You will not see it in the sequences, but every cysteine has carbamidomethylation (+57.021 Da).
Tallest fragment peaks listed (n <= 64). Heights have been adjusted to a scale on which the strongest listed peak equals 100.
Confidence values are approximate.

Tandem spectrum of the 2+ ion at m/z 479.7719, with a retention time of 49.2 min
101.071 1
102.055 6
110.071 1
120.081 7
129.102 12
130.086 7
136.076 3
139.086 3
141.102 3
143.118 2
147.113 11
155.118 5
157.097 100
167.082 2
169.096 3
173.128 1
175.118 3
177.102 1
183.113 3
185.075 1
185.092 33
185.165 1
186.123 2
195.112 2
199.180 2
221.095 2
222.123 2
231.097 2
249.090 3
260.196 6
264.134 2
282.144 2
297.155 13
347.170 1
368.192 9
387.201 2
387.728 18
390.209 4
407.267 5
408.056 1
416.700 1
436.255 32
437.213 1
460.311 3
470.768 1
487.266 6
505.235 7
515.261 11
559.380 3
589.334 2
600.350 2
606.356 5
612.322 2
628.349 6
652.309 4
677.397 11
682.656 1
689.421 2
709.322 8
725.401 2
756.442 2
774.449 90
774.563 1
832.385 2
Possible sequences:
1) SPPAQAFLK | almost certain
PTMs: none
Calculated mass: 957.5284 Da
Precursor error: +0.9 ppm
Matched intensity: 80%
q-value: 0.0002
Observed mass: 957.529 Da
Order not fixed by the main ion series: Q5-A6
Fragment matches:
  157.097 a2
  774.449 y7
  185.092 b2
  436.255 y8²⁺
  387.728 y7²⁺
  297.155 int PAQ
  129.102 y1-H2O
  147.113 y1
  515.261 int PAQAF
  677.397 y6
  368.192 int PAQA
  120.081 immonium F
  130.086 y1-NH3
  628.349 int PAQAFL
  260.196 y2
  606.356 y5
  407.267 y3
  141.102 int PA-CO
  169.096 int PA
  589.334 y5-NH3
  282.144 b3
  264.134 b3-H2O
  195.112 int PP
  167.082 b2-H2O
  347.170 int QAF
  101.071 immonium Q
  470.768 parent-H2O²⁺

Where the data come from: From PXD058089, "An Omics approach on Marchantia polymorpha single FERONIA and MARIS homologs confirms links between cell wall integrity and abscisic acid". The biological source of the sample is Marchantia polymorpha. Sample details: run type: fraction series; material: thallus with rhizoids; pooled conditions: Tak-1, Tak-2, Mpfer-1, Mpmri-1; extract: strong cation exchange fractionation; fraction: SCX fraction 6. enzyme=trypsin. Spectra were recorded on Q Exactive Plus using HCD fragmentation.